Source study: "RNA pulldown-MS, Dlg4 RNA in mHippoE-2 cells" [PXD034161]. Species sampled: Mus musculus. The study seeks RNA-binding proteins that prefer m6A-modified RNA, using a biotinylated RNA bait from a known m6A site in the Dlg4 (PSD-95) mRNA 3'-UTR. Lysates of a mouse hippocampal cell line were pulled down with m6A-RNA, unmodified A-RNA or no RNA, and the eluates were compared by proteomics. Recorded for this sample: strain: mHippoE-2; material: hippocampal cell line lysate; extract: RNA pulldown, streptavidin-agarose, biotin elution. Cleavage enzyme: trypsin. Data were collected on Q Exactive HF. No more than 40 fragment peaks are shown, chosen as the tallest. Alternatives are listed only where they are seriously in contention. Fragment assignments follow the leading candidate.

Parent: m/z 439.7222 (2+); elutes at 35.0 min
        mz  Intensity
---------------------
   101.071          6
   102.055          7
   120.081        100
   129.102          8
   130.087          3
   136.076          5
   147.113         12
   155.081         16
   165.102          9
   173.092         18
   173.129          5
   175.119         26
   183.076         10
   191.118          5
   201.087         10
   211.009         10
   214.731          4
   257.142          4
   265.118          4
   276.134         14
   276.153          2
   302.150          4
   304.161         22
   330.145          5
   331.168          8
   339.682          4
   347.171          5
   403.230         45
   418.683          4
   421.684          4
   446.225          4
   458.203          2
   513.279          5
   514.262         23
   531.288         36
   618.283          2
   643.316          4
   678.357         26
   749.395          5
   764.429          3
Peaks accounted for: 175.119 y1; 304.161 y2; 403.230 y3; 531.288 y4; 678.357 y5; 339.682 y5 2+; 749.395 y6; 201.087 b2; 513.279 y4-H2O; 514.262 y4-NH3; 257.142 y4-H2O 2+; 331.168 y5-NH3 2+; 183.076 b2-H2O; 330.145 b3-H2O; 458.203 b4-H2O; 102.055 a1; 173.092 a2; 276.134 internal FQ; 347.171 internal AFQ; 101.071 immonium Q; 120.081 immonium F
Peptide call: EAFQVER
Estimated confidence: 0.99
Mods: none
Monoisotopic mass: 877.4294 Da
Error: +0.5 ppm
Share of listed intensity explained: 78%
Bond coverage: 6 of 6
Order not fixed by the main ion series: none